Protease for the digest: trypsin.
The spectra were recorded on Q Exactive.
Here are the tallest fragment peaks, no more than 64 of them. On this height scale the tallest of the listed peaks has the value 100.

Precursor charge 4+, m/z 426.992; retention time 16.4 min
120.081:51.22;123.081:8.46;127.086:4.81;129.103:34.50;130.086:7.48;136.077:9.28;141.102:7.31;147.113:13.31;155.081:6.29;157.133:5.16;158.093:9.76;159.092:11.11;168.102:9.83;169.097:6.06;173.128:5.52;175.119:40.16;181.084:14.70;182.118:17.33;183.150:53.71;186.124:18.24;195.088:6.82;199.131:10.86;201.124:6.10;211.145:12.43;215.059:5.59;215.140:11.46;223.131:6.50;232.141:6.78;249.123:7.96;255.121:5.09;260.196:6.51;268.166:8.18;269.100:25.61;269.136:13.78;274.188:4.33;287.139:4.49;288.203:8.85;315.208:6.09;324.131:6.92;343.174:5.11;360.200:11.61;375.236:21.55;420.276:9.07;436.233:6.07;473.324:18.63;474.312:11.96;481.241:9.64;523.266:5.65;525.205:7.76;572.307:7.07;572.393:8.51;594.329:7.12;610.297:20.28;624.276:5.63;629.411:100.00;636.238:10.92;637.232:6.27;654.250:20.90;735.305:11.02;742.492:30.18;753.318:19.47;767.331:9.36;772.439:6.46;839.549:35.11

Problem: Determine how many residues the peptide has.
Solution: It contains 15 residues.

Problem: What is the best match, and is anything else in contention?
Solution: IEGHTDNVPIGVK(+57.02)LR (90%)

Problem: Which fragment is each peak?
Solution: y1-NH3 at 158.09 | y1 at 175.12 | a2 at 215.14 | PIG internal at 268.17 | y2 at 288.20 | y5++ at 315.21 | EGH internal at 324.13 | y7++ at 420.28 | y3 at 473.32 | y4 at 572.39 | y5 at 629.41 | y6 at 742.49 | b7 at 767.33 | y7 at 839.55

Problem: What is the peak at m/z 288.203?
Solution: Ion: y2. m/z: 288.203. Corresponds to the last 2 residues (LR), charge 1+.

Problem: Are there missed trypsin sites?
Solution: Missed sites: 0.

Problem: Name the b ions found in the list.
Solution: b7.

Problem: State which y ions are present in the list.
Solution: y1, y2, y3, y4, y5, y6 and y7.